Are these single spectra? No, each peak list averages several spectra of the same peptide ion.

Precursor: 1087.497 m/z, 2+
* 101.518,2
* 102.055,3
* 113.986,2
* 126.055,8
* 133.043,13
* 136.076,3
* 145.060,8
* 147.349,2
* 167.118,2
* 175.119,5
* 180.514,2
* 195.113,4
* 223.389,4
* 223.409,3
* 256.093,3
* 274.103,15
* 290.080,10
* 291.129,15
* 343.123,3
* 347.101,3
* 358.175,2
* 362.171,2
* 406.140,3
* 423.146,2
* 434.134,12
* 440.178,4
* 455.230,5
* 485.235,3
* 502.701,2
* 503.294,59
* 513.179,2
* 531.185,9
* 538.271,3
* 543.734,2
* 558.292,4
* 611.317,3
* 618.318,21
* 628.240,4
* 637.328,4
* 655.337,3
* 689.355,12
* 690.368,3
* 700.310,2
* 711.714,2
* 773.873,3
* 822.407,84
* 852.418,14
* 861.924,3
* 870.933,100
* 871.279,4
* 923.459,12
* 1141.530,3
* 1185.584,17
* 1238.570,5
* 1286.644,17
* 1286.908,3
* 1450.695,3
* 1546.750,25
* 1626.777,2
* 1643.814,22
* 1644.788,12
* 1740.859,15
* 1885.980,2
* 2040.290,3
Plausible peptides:
#1 SGEC[+57.0215]PPPYTVYAYAN[+0.9840]SLQR	confident
Molecular formula: C96H140N24O32S | Monoisotopic mass: 2172.9786 Da | Bonds covered: 13 of 18 | Organism: Escherichia coli | Order not fixed by the main ion series: S1-G2, P7-Y8, V10-Y11, S16-Q18
Fragment annotation:
ion	m/z
immonium E	102.055
immonium C(cam)	133.043
immonium Y	136.076
b2	145.060
internal PP-CO	167.118
y1	175.119
internal PP	195.113
b3-H2O	256.093
b3	274.103
internal EC[+57.0215]	290.080
internal GEC[+57.0215]	347.101
internal PPY	358.175
internal PYT	362.171
a4	406.140
b4	434.134
internal PPPY	455.230
y4	503.294
b5-H2O	513.179
b5	531.185
internal PPYTV	558.292
y5	618.318
b6	628.240
internal PPPYTV	655.337
y6	689.355
y6 isotope	690.368
y13^2	773.873
y14^2	822.407
y7	852.418
y15-H2O^2	861.924
y15^2	870.933
y8	923.459
y10	1185.584
y11	1286.644
y13	1546.750
y14-NH3	1626.777
y14	1643.814
y15	1740.859

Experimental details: The origin of the sample is Escherichia coli. Ions fragmented via HCD.